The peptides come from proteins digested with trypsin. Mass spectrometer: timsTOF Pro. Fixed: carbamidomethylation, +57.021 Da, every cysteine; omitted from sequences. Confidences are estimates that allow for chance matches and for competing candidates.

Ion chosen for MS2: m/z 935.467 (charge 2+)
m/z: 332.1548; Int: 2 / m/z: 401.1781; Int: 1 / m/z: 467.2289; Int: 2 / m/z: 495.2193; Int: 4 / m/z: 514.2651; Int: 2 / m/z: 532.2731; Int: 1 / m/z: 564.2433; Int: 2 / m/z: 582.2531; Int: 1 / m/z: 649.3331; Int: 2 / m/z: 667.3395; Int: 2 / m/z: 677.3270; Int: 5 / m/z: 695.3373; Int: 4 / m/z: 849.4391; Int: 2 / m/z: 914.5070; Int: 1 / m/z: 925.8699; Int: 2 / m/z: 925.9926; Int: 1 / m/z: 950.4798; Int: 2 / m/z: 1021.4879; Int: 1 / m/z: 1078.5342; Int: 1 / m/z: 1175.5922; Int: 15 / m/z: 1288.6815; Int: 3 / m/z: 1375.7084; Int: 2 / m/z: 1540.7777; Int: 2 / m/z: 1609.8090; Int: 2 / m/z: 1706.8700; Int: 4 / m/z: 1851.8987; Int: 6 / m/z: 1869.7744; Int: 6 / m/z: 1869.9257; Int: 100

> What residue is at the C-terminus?
R, arginine.

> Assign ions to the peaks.
332.15 -> b3, 467.23 -> y8-17^2, 495.22 -> b4, 532.27 -> int(PAYSL), 564.24 -> b5-18, 582.25 -> b5, 667.34 -> a6, 677.33 -> b6-18, 695.34 -> b6, 849.44 -> y7, 950.48 -> y8, 1021.49 -> b9, 1078.53 -> b10, 1175.59 -> y10, 1288.68 -> y11, 1375.71 -> y12, 1540.78 -> b14-18, 1609.81 -> y14, 1706.87 -> y15, 1869.93 -> precursor

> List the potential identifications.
{"YPAYSLPQTGFGYLHR": "99%"}

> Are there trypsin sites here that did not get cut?
None.

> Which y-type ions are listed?
y7, y8, y10, y11, y12, y14 and y15.

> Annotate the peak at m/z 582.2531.
Ion b5 is the peak at m/z 582.2531: the first 5 residues (YPAYS), charge 1+.

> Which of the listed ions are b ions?
b3, b4, b5, b6, b9 and b10.